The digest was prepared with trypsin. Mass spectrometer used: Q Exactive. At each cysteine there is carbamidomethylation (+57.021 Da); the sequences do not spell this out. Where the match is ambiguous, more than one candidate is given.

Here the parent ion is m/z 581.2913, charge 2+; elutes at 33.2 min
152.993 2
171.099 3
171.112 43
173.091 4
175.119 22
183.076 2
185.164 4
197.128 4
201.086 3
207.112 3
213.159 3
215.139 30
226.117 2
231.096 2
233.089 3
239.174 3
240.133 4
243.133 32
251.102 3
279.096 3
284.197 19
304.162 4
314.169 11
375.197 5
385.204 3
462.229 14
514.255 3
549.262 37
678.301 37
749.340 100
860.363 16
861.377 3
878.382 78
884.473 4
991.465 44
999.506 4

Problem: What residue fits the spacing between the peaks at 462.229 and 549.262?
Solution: The spacing of 87.033 matches serine (S), whose residue mass is 87.032.

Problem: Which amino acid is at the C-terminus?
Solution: Arginine [R].

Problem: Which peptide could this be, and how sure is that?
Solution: AVIEAESSAER - 0.99

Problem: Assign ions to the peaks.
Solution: 749.340 (y7); 878.382 (y8); 991.465 (y9); 171.112 (b2); 549.262 (y5); 678.301 (y6); 243.133 (internal IE); 215.139 (internal IE-CO); 175.119 (y1); 284.197 (b3); 860.363 (y8-H2O); 462.229 (y4); 314.169 (internal IEA); 375.197 (y3); 173.091 (internal EA-CO); 304.162 (y2); 185.164 (internal VI-CO); 201.086 (internal EA); 213.159 (internal VI); 183.076 (internal EA-H2O)

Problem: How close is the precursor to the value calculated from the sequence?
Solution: The computed m/z is 581.2909; the error is therefore +0.6 ppm.